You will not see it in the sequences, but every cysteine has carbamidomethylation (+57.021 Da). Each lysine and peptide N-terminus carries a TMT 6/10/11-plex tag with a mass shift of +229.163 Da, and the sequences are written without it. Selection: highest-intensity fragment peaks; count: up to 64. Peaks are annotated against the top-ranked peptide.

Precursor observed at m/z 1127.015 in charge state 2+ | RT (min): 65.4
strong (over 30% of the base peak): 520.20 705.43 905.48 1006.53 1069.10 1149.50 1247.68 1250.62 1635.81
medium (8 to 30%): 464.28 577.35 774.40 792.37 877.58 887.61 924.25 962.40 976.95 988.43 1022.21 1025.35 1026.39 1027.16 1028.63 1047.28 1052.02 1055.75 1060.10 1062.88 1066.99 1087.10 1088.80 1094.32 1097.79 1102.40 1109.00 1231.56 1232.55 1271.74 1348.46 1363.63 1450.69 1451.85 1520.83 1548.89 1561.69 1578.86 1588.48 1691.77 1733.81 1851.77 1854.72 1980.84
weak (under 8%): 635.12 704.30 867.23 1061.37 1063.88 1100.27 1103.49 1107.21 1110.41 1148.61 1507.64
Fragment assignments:
- y4, 520.20
- y5 +D, 635.12
- y8 +GYS(ph), 1022.21
- y11 +TPQ, 1348.46
- y16++, 976.95
- b2 +AY, 464.28
- b3 +L, 577.35
- b4 +Q, 705.43
- b5 +S, 792.37
- b6 +I, 905.48
- b7 +T, 1006.53
- b9 +PQ, 1231.56
- b13, 1733.81
- y6-H3PO4, 704.30
- y7-H3PO4, 867.23
- y8-H3PO4, 924.25
- y10-H3PO4, 1149.50
- y11-H3PO4, 1250.62
- y12-H3PO4, 1363.63
- y13-H3PO4, 1450.69
- y15-H3PO4, 1691.77
- y16-H3PO4, 1854.72
- b5-H2O, 774.40
- b6-H2O, 887.61
- b7-H2O, 988.43
- b10-NH3, 1271.74
- b12-H3PO4, 1520.83
- b13-H3PO4, 1635.81
- b15-H3PO4, 1851.77
- b16-H3PO4, 1980.84
- a6, 877.58
- b9 isotope, 1232.55
- y13-H3PO4 isotope, 1451.85
Best candidate: AYLQSITPQGYS(ph)DSEER (99%)
Elemental formula: C91[13C]4H147N23[15N]O37P; Calculated monoisotopic mass: 2252.0201 Da; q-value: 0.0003; Protein match: Zinc finger E-box-binding homeobox 2 (ZEB2, O60315); Species: Homo sapiens

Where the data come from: Sample organism: Homo sapiens. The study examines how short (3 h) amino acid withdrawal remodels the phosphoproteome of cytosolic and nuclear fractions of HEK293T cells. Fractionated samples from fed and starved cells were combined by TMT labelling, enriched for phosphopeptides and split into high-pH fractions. The protease used was trypsin. Tandem mass spectra were obtained on Orbitrap Fusion Lumos by means of CID fragmentation. Fragment tolerance: 0.5 m/z.